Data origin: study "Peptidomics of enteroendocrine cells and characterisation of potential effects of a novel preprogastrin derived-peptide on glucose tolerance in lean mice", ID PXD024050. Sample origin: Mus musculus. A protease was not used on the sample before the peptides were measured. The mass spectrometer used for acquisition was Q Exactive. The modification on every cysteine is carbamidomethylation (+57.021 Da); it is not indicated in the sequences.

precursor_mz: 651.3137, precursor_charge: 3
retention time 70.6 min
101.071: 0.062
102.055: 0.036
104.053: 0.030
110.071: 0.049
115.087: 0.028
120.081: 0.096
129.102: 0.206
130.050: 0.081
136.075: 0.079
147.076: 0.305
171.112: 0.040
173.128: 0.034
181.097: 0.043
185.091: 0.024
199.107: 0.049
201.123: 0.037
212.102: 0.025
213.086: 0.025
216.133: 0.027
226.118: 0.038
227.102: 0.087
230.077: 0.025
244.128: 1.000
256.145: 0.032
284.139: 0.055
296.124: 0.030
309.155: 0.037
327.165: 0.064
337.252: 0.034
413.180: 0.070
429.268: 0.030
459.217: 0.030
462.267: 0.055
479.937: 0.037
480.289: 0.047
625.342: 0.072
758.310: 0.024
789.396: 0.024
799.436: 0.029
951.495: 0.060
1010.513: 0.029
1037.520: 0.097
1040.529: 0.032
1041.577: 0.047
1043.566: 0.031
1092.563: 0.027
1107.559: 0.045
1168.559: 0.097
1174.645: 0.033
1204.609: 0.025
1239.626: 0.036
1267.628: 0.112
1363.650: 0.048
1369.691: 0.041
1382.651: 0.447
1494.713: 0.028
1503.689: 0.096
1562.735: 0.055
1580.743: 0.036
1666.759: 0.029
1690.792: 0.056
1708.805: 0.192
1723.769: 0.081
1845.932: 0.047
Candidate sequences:
* KRNPEPWEMVDPTQPQ (99%)
Elemental formula: C85H130N24O27S | Calculated monoisotopic mass: 1950.9258 Da | Bond coverage: 8 of 15 | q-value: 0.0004 | From protein: Normal mucosa of esophagus-specific gene 1 protein (Nmes1, Q810Q5) | Location: 45-60 | Residues whose order the peaks leave open: K1-E5, P6-E8, P12-T13
Ions assigned: imm. Q (101.071), imm. E (102.055), imm. M (104.053), y1-NH3 (130.050), y1 (147.076), int PT-CO (171.112), int PT-H2O (181.097), int DP-CO (185.091), int PT (199.107), int NP (212.102), int DP (213.086), y2-H2O (226.118), y2-NH3 (227.102), y2 (244.128), int PW-CO (256.145), int PW (284.139), int PTQ-H2O (309.155), int PTQ (327.165), int EPW (413.180), b5 (625.342), b8 (1037.520), b9 (1168.559), a10 (1239.626), b10 (1267.628), b11 (1382.651), b13-H2O (1562.735), b13 (1580.743), b14-H2O (1690.792), b14 (1708.805)